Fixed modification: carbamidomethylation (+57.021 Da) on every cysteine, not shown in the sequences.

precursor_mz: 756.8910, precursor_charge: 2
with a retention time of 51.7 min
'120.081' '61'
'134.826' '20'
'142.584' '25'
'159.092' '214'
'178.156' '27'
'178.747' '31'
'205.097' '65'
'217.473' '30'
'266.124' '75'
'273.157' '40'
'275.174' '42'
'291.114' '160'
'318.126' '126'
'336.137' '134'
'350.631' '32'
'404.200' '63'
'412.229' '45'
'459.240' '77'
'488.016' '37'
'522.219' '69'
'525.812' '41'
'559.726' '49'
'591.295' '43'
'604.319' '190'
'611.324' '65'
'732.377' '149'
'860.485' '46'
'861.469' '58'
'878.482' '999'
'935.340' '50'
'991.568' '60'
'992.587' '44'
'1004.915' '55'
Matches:
1. GFMWLPGLAQHQK: 99%
Intensity explained: 67%
Bond coverage: 7 of 12
Taxon: Homo sapiens
Measured neutral mass: 1511.767 Da
Order not shown by the fragments: G1-F2, P6-L8, A9-Q10, Q12-K13
Assignments:
878.482 y8
159.092 immonium W
604.319 internal PGLAQH
336.137 b3
318.126 b3-H2O
266.124 internal QH
522.219 b4
611.324 y5
205.097 b2
120.081 immonium F
991.568 y9
412.229 y3
275.174 y2

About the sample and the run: Organism(s): Homo sapiens. Digestion: trypsin. Method used for fragmentation: HCD.